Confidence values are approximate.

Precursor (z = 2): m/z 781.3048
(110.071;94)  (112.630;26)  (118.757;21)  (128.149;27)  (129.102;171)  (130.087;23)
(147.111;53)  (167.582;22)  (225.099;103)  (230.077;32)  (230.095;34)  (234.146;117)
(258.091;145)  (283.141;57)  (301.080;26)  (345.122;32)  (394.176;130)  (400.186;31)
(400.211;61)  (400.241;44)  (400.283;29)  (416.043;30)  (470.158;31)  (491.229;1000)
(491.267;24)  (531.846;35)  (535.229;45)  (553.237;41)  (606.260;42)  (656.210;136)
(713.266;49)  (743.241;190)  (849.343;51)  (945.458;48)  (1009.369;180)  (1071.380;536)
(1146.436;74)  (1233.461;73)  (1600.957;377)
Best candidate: GDGVSHC(cam)ENDPC(cam)SK
Confidence in the match: near certain
Modified residues: carbamidomethylation on C7 and carbamidomethylation on C12
Formula: C59H92N20O26S2
Error: +1.1 ppm
Intensity explained: 71%
Bond coverage: 10 of 13
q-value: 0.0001
Precursor neutral mass: 1560.595 Da
Residues whose order the peaks leave open: G1-G3, E8-N9
Peak labels:
H immonium 110.071
y1-H2O 129.102
y1-NH3 130.087
y1 147.111
internal-SH 225.099
b3 230.077
internal-PC(cam)-CO 230.095
y2 234.146
internal-PC(cam) 258.091
internal-PC(cam)S 345.122
y3 394.176
y4 491.229
b6-H2O 535.229
b6 553.237
y5 606.260
b7 713.266
y7 849.343
y8 1009.369
b10 1071.380
y9 1146.436
y10 1233.461

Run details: The sample originates from Schistosoma mansoni. Experimental condition: material: esophageal fragment; time: adult, 45 days after mouse infection. Peptides were produced with trypsin as the protease.